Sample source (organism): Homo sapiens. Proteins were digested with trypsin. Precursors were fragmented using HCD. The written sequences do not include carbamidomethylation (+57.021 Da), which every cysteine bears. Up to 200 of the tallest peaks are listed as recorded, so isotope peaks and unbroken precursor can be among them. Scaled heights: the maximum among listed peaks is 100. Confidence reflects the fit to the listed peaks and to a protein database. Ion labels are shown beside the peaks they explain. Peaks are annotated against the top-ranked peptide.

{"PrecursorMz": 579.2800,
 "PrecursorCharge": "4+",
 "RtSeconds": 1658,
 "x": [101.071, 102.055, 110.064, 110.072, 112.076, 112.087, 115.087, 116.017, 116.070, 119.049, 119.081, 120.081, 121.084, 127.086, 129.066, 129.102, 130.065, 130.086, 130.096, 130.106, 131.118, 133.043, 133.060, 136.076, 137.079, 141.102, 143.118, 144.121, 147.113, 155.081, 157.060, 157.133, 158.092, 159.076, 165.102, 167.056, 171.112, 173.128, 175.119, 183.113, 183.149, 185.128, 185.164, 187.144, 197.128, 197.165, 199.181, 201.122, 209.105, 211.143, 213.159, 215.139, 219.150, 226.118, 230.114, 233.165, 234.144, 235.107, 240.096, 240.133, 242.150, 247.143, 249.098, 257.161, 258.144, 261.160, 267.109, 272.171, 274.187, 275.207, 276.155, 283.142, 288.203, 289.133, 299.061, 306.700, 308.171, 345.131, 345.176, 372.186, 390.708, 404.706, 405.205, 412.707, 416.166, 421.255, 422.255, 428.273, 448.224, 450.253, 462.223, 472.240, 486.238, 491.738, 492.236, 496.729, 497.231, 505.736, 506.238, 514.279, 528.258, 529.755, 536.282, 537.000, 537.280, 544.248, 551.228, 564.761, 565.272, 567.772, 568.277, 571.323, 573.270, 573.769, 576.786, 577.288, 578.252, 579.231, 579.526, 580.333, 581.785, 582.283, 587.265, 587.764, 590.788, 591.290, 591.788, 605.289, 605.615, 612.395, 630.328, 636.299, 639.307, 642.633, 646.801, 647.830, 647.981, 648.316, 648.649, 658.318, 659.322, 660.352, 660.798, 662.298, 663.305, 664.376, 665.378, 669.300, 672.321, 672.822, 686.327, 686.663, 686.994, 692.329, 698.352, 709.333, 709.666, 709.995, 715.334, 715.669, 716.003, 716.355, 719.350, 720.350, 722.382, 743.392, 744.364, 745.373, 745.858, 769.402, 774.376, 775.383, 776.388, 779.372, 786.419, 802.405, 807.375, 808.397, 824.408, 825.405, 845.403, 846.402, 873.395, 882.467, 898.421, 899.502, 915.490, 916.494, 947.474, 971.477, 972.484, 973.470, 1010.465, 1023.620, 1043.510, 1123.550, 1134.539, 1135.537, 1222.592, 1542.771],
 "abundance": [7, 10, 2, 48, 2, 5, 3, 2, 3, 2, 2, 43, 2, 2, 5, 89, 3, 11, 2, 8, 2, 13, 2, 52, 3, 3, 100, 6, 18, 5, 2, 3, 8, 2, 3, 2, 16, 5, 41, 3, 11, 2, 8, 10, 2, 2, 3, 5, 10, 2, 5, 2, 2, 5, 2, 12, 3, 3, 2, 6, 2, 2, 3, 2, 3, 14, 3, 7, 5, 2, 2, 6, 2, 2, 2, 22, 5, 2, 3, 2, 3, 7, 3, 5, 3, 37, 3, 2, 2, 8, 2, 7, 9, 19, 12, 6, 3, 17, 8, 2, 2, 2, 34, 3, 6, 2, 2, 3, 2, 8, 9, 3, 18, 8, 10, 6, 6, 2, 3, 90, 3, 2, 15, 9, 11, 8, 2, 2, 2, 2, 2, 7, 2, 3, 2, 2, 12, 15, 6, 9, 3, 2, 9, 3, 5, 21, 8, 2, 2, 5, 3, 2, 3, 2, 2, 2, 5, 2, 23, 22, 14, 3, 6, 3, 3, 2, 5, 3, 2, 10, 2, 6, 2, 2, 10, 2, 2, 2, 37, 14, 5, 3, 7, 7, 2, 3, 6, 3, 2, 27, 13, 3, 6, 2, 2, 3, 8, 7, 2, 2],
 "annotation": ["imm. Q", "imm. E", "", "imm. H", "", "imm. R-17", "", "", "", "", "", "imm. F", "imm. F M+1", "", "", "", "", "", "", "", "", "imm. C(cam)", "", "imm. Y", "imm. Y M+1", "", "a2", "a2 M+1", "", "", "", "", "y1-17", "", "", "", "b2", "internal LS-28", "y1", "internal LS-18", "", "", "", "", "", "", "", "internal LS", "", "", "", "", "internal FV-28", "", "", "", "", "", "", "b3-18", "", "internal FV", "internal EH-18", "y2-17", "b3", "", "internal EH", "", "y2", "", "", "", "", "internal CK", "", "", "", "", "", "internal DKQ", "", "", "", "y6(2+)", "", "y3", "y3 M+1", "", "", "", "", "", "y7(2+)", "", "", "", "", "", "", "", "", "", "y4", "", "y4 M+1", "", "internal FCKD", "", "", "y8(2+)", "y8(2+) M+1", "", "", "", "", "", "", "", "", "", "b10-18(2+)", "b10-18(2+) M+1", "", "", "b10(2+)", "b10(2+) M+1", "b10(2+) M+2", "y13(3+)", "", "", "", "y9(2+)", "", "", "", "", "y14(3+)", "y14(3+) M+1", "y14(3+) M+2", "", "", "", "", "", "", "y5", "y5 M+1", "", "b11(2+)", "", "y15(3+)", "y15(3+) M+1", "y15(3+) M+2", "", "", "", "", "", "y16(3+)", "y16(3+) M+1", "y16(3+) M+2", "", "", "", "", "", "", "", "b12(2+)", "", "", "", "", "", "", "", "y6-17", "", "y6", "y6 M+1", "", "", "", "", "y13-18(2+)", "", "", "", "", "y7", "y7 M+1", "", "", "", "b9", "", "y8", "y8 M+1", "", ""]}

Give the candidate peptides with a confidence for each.
GLSDKQREEHYFCKDFVR, very high, 99%